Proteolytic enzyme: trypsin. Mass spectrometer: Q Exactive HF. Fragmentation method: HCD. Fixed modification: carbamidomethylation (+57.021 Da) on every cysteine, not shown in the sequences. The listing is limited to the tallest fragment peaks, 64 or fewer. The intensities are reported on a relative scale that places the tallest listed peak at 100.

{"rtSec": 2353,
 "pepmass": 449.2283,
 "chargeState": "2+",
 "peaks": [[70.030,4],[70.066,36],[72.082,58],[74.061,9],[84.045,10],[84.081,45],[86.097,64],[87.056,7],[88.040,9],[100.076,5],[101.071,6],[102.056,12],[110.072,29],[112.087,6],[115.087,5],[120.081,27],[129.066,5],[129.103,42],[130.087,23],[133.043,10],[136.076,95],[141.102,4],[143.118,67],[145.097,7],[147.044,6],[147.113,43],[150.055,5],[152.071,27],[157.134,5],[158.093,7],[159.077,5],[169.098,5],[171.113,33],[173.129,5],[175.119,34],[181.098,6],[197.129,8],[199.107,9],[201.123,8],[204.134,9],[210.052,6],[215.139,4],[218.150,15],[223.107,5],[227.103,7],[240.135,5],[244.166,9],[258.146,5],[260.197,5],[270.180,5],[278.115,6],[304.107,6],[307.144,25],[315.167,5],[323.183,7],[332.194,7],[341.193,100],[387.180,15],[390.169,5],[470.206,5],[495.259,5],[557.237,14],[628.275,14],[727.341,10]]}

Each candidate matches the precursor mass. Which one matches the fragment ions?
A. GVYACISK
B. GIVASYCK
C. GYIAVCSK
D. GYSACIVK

Option: B; peptide: GIVASYCK.

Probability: 99%
Fragment annotation: 147.113 (y1), 307.144 (y2), 470.206 (y3), 557.237 (y4), 628.275 (y5), 727.341 (y6), 171.113 (b2), 270.180 (b3), 129.103 (y1-H2O), 130.087 (y1-NH3), 143.118 (a2), 159.077 (internal-AS), 240.135 (internal-VAS-H2O), 258.146 (internal-VAS), 72.082 (imm V), 84.081 (imm K-NH3), 86.097 (imm L/I), 133.043 (imm C(cam)), 136.076 (imm Y)